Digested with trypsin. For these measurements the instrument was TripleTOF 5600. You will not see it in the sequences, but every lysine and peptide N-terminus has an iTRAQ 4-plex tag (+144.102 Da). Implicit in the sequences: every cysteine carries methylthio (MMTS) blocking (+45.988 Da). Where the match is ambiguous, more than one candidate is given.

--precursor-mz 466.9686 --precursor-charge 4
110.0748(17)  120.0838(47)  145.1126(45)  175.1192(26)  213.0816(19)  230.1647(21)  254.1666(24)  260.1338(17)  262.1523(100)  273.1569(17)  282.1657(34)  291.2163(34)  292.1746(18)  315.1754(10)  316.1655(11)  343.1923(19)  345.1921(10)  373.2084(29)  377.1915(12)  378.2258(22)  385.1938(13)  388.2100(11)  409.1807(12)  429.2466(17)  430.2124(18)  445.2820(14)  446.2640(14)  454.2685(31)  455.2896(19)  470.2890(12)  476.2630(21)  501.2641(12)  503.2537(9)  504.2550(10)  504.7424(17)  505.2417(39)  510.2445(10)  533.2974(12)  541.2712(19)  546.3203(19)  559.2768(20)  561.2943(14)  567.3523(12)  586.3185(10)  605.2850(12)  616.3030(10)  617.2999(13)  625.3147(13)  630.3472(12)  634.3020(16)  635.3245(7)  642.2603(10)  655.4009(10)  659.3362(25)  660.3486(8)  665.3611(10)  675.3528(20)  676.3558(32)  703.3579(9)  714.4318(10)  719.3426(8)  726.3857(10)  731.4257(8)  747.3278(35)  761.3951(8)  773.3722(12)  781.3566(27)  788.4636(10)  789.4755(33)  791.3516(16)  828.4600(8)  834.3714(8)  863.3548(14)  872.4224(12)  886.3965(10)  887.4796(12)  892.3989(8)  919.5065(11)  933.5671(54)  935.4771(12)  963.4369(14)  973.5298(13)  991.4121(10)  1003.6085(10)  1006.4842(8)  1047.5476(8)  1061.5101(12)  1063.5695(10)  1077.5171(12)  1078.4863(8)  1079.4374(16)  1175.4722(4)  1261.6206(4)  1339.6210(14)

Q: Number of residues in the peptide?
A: 15 residues long.

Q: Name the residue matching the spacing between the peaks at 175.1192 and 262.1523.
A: It works out to 87.0331, which fits serine (S) (residue mass 87.0320).

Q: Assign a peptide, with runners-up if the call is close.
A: HFPDTDARFEGADSR [0.99]

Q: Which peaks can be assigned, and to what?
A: y1+ = 175.1192; y2+ = 262.1523; b1+ = 282.1657; y4-H2O+ = 430.2124; y9++ = 504.7424; y5+ = 505.2417; b9++ = 616.3030; y7+ = 781.3566

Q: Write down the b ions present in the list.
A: b1 and b9.